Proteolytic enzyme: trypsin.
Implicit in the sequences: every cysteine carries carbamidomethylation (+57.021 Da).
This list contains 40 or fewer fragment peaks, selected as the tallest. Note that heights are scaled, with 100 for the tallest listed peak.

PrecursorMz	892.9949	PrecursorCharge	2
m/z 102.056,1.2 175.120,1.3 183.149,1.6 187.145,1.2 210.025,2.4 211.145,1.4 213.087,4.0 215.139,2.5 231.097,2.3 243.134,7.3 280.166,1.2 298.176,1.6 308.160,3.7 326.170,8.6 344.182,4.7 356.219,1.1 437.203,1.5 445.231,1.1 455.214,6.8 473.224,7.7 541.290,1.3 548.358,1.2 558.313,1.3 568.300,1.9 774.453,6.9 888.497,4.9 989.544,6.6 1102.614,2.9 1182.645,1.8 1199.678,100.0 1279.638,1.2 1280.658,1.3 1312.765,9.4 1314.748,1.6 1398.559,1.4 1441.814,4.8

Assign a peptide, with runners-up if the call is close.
{"ETIELPLTNPELFLR": 0.99}

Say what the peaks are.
{"y1": 175.120, "y4": 548.358, "y6": 774.453, "y7": 888.497, "y8": 989.544, "y9": 1102.614, "y10": 1199.678, "y11": 1312.765, "y12": 1441.814, "b2": 231.097, "b3": 344.182, "b4": 473.224, "y10-NH3": 1182.645, "b2-H2O": 213.087, "b3-H2O": 326.170, "b4-H2O": 455.214, "b5-H2O": 568.300, "a1": 102.056, "a4": 445.231, "int(LP-CO)": 183.149, "int(TI-CO)": 187.145, "int(LP)": 211.145, "int(TI)": 215.139, "int(IE)": 243.134, "int(IEL)": 356.219}

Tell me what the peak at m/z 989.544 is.
The signal at m/z 989.544 corresponds to y8, namely the last 8 residues (TNPELFLR), charge 1+.